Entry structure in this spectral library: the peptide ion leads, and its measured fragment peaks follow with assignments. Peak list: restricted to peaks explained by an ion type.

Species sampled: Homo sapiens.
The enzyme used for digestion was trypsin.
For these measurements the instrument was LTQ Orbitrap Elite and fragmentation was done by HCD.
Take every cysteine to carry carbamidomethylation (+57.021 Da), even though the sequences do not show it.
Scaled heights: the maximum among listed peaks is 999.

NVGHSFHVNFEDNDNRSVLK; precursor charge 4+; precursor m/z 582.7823
120.081	132	immonium F
129.102	374	y1-H2O+
130.086	374	y1-NH3+
147.113	471	y1+
167.093	98	internal GH-CO
186.124	999	a2+
195.088	275	internal GH
214.119	210	b2+
260.197	150	y2+
282.120	76	internal GHS
358.724	226	y6++
372.165	80	internal HSF
390.182	197	b7++
473.263	94	y8++
496.736	49	b9++
530.774	58	y9++
595.290	70	y10++
659.811	82	y11-H2O++
668.826	126	y11++
705.672	157	y18+++
716.444	78	y6+
725.846	178	y12++
775.380	90	y13++
779.356	124	b7+
843.914	93	y14++
945.512	72	y8+
960.968	119	y16++
1043.495	53	y9-NH3+
1060.534	111	y9+
1189.573	72	y10+
1450.679	57	y12+
Match confidence: high